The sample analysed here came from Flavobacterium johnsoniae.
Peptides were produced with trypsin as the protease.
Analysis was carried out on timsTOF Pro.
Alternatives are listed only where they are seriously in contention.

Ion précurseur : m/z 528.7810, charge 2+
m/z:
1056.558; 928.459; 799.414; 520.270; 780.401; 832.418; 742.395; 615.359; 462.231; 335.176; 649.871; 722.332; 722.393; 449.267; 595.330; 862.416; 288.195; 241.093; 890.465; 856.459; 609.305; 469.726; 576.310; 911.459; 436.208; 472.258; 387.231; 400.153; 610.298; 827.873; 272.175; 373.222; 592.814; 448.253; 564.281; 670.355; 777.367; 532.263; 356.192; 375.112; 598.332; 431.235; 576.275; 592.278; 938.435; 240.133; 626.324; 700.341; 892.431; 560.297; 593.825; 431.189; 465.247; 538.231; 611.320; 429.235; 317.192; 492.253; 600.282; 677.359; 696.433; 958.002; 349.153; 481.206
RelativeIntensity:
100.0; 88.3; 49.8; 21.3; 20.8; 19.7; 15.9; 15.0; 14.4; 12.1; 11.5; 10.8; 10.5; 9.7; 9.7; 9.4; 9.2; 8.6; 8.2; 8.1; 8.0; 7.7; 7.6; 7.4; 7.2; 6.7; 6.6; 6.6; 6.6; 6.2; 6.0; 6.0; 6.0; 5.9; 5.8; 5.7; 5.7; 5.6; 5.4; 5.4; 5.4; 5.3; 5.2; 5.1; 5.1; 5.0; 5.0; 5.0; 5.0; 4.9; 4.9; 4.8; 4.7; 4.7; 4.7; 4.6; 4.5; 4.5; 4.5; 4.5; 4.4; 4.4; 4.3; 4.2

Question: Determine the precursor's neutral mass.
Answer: It is 1055.547 Da, since (m/z − 1.00728) × 2 gives that value.

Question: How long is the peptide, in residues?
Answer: 9 residues.

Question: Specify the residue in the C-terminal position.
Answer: That is lysine (K).

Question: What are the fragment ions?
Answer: 1056.558 is precursor; 928.459 is y8; 799.414 is y7; 520.270 is precursor-NH3²⁺; 742.395 is y6; 462.231 is b4; 335.176 is y3; 722.393 is b6; 595.330 is y5; 609.305 is b5; 448.253 is y4; 431.235 is y4-NH3; 592.278 is b5-NH3; 240.133 is b2-H2O; 892.431 is b8-H2O; 465.247 is internal-GFFI; 481.206 is internal-EGFF

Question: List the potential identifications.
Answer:
1) KEGFFIGMK 99%

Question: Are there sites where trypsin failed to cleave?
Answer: 1 in total, after K1.